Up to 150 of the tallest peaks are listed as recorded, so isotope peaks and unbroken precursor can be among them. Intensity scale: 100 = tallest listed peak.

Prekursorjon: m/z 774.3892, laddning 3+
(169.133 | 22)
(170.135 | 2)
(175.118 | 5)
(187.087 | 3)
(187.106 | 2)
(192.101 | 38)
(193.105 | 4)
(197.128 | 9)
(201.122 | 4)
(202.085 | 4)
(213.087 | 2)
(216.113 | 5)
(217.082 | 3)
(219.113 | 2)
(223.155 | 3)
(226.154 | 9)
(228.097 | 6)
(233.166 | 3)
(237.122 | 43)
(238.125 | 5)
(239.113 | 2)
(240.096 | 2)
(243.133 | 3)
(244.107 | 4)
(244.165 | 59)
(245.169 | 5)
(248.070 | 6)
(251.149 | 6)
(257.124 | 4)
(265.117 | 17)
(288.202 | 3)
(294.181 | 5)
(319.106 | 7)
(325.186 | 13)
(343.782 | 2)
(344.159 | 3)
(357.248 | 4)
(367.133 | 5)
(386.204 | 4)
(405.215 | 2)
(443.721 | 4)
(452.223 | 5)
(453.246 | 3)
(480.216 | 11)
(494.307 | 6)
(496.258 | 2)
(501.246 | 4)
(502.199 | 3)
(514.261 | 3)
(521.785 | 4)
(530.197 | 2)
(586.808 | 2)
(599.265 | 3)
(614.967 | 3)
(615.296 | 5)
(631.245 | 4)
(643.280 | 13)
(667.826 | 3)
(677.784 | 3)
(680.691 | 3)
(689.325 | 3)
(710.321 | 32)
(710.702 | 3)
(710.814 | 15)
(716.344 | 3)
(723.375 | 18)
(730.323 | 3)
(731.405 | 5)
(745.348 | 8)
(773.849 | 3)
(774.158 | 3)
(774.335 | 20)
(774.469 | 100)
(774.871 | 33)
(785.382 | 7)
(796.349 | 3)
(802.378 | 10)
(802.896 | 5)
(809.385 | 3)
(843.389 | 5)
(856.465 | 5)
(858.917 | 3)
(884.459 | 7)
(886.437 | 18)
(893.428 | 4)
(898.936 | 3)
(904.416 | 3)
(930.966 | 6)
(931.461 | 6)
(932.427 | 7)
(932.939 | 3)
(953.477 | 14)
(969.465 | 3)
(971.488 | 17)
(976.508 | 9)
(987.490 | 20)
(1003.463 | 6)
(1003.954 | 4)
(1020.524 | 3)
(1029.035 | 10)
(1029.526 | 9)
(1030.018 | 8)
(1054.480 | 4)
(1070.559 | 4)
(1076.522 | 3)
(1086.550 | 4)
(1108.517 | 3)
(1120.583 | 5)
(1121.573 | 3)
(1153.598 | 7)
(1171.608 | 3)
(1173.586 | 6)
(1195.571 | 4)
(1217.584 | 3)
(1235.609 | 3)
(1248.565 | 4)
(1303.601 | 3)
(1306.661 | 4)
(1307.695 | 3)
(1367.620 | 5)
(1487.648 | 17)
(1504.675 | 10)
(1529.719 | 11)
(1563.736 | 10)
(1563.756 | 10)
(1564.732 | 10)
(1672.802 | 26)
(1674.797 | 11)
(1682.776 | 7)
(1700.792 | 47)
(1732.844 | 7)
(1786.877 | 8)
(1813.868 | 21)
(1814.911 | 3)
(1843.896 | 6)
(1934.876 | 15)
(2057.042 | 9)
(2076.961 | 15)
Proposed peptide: not identified
Neutral mass: 2320.146 Da

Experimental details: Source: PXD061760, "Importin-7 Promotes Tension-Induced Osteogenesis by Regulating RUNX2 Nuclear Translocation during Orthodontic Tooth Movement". Taxonomy: Rattus norvegicus. Conditions of this sample: material: bone marrow mesenchymal stem cells (lysate); pull-down: anti-IPO7 antibody; extract: immunoprecipitate. Digestion protease: trypsin. Instrument: Q Exactive. Peaks come from MaxQuant's processed lists, in which most multiply charged fragments are given as 1+.